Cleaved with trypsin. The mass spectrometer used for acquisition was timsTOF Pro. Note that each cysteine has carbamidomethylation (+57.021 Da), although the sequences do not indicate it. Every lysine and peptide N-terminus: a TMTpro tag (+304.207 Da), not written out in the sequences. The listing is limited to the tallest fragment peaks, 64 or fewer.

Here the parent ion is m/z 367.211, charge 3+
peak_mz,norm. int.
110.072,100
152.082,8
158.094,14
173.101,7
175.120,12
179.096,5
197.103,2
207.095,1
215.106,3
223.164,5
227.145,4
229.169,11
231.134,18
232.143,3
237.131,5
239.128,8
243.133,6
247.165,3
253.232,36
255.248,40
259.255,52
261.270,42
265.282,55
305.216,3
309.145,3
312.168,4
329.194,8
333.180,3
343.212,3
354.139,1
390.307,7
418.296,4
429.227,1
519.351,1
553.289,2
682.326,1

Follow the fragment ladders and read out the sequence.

From precursor m/z 367.211 and charge 3+, the neutral mass comes to 1098.611 Da.

With water plus a proton (19.018) as the starting point, the y ladder from the C-terminus reads:
y1 175.120: +156.102 = R
y2 232.143: +57.023 = G
y3 329.194: +97.051 = P
y5 553.289: +224.095 = a gap, perhaps H + S
y6 682.326: +129.037 = E
Last y ion to MH+: 417.29 = L/I with the terminal +304.21

From these steps alone: LE[224.095 Da]PGR. Leu and Ile weigh the same, so both are written L.

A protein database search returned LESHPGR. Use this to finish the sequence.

Gap 224.095 -> SH (224.091)
The peptide's calculated mass is 1098.611 Da.

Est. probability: 98%
Ion assignments:
mz,ion
110.072,Imm-H
158.094,y1-NH3
175.120,y1
329.194,y3
390.307,a1
418.296,b1
312.168,y3-NH3
305.216,tag ion
232.143,y2
553.289,y5
519.351,a2
682.326,y6